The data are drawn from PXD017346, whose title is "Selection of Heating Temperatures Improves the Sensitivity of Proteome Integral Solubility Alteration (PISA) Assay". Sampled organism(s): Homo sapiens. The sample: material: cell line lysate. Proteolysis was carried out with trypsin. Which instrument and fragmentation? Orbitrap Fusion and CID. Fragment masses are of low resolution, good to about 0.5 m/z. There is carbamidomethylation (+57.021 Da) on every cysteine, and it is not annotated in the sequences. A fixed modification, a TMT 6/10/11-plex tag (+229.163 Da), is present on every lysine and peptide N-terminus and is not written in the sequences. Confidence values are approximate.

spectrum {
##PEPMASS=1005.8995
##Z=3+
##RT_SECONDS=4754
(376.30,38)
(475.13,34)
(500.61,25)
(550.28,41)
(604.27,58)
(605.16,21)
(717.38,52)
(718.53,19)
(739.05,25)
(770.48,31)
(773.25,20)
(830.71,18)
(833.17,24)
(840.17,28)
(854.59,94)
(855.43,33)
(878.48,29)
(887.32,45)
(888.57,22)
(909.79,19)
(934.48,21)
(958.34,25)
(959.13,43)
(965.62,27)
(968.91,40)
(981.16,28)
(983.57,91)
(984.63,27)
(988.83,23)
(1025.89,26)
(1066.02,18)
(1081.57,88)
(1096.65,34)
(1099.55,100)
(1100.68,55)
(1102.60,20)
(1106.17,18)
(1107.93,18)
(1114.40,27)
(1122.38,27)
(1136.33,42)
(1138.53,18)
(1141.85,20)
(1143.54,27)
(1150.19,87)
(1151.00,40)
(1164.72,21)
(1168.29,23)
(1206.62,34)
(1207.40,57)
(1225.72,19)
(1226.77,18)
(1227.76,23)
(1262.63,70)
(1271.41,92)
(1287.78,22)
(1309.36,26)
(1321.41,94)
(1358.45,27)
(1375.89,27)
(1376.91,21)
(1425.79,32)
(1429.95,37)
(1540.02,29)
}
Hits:
- AVLMENIVYLTNSLELEHIEVK [0.99]
PTMs: only the fixed ones
Molecular formula: C131[13C]8H229N29[15N]2O40S
Theoretical neutral mass: 3014.6768 Da
Precursor error: -0.0 ppm
Matched intensity: 59%
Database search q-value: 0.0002
Measured neutral mass: 3014.677 Da
Annotation:
- y1, 376.30
- y2, 475.13
- y3, 604.27
- y4, 717.38
- y5, 854.59
- y6, 983.57
- y7, 1096.65
- y8, 1225.72
- y10, 1425.79
- y11, 1540.02
- y11 2+, 770.48
- y14 2+, 959.13
- y17 2+, 1122.38
- y21 2+, 1358.45
- b5, 773.25
- b6, 887.32
- b8, 1099.55
- b9, 1262.63
- b10, 1375.89
- b11 2+, 739.05
- b17 2+, 1081.57
- b18 2+, 1150.19
- b19 2+, 1206.62
- b20 2+, 1271.41
- y3 13C, 605.16
- y4 13C, 718.53
- y5 13C, 855.43
- y6 13C, 984.63
- b8 13C, 1100.68
- b10 13C, 1376.91